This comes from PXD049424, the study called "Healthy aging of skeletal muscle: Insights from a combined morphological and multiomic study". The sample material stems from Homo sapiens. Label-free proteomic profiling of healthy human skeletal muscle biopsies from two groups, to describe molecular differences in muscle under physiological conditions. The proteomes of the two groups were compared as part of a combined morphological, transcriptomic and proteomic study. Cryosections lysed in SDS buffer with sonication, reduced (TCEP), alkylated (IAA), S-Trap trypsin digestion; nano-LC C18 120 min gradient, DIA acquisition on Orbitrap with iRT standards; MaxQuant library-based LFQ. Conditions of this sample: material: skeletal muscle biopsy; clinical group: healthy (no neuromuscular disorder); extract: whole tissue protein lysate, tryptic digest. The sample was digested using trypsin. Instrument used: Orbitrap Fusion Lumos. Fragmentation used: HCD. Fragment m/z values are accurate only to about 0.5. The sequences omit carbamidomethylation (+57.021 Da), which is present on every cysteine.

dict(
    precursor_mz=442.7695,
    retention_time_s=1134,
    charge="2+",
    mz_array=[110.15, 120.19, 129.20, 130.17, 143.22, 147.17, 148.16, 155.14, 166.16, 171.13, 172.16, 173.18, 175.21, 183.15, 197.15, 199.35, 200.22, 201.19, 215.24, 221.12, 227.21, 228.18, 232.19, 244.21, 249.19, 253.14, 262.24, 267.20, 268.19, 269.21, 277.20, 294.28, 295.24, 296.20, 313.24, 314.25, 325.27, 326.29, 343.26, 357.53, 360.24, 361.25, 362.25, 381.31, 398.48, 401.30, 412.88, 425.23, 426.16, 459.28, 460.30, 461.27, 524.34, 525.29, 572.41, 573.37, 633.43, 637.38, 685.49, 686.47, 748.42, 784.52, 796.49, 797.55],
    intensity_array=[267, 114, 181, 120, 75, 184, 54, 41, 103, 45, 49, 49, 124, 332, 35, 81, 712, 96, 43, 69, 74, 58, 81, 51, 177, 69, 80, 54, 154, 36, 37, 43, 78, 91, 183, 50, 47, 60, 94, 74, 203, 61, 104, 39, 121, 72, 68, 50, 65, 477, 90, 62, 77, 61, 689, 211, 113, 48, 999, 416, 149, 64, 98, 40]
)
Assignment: AQLLVQGR
Confidence: confident
PTMs: none
Elemental formula: C38H69N13O11
Calculated mass: 883.5240 Da
Backbone bonds with an ion: 6 of 7
Protein match: Obscurin (OBSCN, Q5VST9)
Residues: 2996-3003
Precursor neutral mass: 883.524 Da
Peak identities: 172.16: a2, 175.21: y1, 183.15: b2-17, 200.22: b2, 215.24: y2-17, 232.19: y2, 295.24: b3-18, 296.20: b3-17, 313.24: b3, 343.26: y3-17 or y6^2, 360.24: y3, 361.25: y3+i, 459.28: y4, 460.30: y4+i, 572.41: y5, 573.37: y5+i, 685.49: y6, 686.47: y6+i, 796.49: y7-17, 797.55: y7-17+i